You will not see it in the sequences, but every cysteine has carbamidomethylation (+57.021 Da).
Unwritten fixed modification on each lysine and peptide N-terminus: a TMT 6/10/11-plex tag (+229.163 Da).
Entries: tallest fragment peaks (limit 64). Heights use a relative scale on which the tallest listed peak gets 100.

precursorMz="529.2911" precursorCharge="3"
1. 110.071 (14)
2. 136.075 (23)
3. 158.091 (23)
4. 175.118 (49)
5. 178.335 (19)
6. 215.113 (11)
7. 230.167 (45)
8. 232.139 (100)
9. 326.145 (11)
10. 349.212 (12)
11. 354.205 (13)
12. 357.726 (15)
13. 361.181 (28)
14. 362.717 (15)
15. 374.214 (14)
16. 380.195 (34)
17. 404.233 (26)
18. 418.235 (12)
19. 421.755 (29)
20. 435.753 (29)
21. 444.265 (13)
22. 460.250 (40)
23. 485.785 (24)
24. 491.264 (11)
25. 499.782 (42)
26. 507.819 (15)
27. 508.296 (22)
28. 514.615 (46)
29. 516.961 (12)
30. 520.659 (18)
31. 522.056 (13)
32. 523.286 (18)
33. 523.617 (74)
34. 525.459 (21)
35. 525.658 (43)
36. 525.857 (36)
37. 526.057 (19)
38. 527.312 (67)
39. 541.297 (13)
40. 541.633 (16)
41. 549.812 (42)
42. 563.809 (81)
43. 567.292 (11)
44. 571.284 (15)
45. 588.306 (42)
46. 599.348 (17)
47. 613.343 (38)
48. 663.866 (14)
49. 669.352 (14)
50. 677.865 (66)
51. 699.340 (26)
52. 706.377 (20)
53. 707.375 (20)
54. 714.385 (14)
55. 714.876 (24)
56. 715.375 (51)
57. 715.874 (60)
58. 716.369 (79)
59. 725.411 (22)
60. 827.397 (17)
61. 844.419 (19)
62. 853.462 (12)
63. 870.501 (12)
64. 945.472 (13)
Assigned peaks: y1-NH3 (158.091); y1 (175.118); y2-NH3 (215.113); cleaved tag (230.167); y2 (232.139); y3 (361.181); b5-H2O²⁺ (362.717); b6²⁺ (435.753); y4 (460.250); b7-NH3²⁺ (491.264); b7²⁺ (499.782); p-H2O³⁺ (523.286); p-NH3³⁺ (523.617); b3-NH3 (527.312); b8²⁺ (563.809); y5-NH3 (571.284); y5 (588.306); b9²⁺ (613.343); b10-NH3²⁺ (669.352); b10²⁺ (677.865); y6-NH3 (699.340); b11²⁺ (706.377); y6 (716.369); b5-NH3 (725.411); y7-NH3 (827.397); y7 (844.419); b6-NH3 (853.462); b6 (870.501); y8 (945.472)
Candidates:
1. RTGPTQQQVEGR	almost certain
PTMs: only the fixed ones
Theoretical neutral mass: 1584.8535 Da
Backbone bonds with an ion: 8 of 11
From protein: MAPK regulated corepressor interacting protein 2 (MCRIP2, Q9BUT9)
Protein positions: 16-27
Protein's organism: Homo sapiens
Neutral mass: 1584.851 Da
Order not shown by the fragments: R1-P4

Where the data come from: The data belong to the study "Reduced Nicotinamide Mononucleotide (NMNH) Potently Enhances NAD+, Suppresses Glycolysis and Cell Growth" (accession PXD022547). The sample was taken from Homo sapiens. Recorded for this sample: material: cultured cells. Digestion was done with trypsin. How were the spectra acquired? On Orbitrap Fusion Lumos, using HCD.